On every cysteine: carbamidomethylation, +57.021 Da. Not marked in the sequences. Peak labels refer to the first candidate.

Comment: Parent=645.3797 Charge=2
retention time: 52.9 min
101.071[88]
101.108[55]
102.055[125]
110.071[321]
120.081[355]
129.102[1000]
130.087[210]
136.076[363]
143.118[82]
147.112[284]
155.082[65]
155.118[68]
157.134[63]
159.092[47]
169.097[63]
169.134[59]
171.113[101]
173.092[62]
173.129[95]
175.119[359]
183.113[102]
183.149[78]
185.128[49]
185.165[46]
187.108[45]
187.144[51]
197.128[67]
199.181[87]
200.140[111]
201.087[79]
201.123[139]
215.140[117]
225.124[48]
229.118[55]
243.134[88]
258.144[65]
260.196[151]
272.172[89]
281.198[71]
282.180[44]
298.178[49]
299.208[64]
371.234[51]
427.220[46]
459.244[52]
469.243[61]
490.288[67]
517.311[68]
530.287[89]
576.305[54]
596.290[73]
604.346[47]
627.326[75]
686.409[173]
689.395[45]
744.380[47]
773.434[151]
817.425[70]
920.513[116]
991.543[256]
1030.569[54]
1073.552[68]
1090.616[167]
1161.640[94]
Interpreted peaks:
147.112 → y1 +K
260.196 → y2 +L
490.288 → y4 +TE
686.409 → y6 +PV
773.434 → y7 +S
920.513 → y8 +F
991.543 → y9 +A
1090.616 → y10 +V
1161.640 → y11 +A
200.140 → b2 +KA
299.208 → b3 +V
517.311 → b5 +AF
604.346 → b6 +S
1030.569 → b10
129.102 → y1-H2O
130.087 → y1-NH3
371.234 → y3-H2O
183.113 → b2-NH3
281.198 → b3-H2O
282.180 → b3-NH3
101.108 → a1
298.178 → int PVT
427.220 → int PVTE
102.055 → imm. E
120.081 → imm. F
Best candidate: KAVAFSPVTELK, 99%
Mass error: +4.5 ppm
Intensity explained: 52%
Bond coverage: 9 of 11
Order not fixed by the main ion series: P7-V8, T9-E10

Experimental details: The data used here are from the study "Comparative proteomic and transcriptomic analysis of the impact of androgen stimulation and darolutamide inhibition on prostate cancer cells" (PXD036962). Organism: Homo sapiens. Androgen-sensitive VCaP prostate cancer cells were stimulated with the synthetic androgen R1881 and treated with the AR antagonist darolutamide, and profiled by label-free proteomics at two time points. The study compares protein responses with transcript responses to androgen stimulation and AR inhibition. The sample: strain: VCaP; material: prostate cancer cell line. The peptides come from proteins digested with trypsin. The mass spectrometer used was Q Exactive Plus, with HCD as the fragmentation method.